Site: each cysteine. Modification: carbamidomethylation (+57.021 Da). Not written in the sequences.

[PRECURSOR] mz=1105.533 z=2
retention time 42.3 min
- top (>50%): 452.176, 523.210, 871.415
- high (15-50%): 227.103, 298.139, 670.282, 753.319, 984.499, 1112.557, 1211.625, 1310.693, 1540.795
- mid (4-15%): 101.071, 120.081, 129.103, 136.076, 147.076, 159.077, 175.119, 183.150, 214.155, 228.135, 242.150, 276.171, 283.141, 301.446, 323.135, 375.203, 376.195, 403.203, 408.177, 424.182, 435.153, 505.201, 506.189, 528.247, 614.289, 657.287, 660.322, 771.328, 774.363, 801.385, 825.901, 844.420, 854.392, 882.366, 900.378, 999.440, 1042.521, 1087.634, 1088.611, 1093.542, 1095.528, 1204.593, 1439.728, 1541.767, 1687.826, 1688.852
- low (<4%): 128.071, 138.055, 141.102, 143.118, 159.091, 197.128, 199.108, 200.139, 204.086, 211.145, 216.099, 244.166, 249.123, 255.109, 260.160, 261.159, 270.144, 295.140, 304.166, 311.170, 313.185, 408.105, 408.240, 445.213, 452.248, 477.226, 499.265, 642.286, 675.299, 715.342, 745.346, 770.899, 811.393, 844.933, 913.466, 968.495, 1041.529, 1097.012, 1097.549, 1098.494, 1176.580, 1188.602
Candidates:
1. [-17.0265]-QNPEAFTEVVQLPNHFSNR [almost certain, 99%]
Modified residues: cyclisation to pyroglutamate on the N-terminus; Monoisotopic mass: 2209.0552 Da; Bonds covered: 15 of 18; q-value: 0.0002; Source protein: Stanniocalcin-1 (STC1, A0A9L0R8G6); Residues: 284-302; Organism: Equus caballus; Stretches of unproven order: Q1-P3, S17-N18
Identified fragments: 871.415 -> y7, 523.210 -> b5, 452.176 -> b4, 1211.625 -> y10, 1112.557 -> y9, 984.499 -> y8, 670.282 -> b6, 298.139 -> int. PEA, 1540.795 -> y13, 1310.693 -> y11, 227.103 -> int. PE, 753.319 -> b7-H2O, 882.366 -> b8-H2O, 323.135 -> b3, 1439.728 -> y12, 175.119 -> y1, 999.440 -> b9, 771.328 -> b7, 424.182 -> a4, 376.195 -> y3, 1687.826 -> b15, 660.322 -> y5, 120.081 -> F immonium, 854.392 -> y7-NH3, 1095.528 -> y9-NH3, 900.378 -> b8, 774.363 -> y6, 435.153 -> b4-NH3, 506.189 -> b5-NH3, 101.071 -> Q immonium, 214.155 -> int. QL-CO, 228.135 -> int. VQ, 505.201 -> b5-H2O, 183.150 -> int. LP-CO, 242.150 -> int. QL, 642.286 -> a6, 200.139 -> int. VQ-CO, 249.123 -> int. FT, 211.145 -> int. LP, 675.299 -> int. PEAFTE, 1098.494 -> b10, 770.899 -> y13++, 1097.012 -> p-NH3++, 199.108 -> int. PE-CO, 295.140 -> a3

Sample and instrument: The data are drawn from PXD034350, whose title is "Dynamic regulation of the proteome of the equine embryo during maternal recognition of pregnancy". Source organism: Equus caballus. Sample details: material: embryo (conceptus). Protease for the digest: trypsin. Spectra were acquired by HCD fragmentation; the instrument was Q Exactive HF.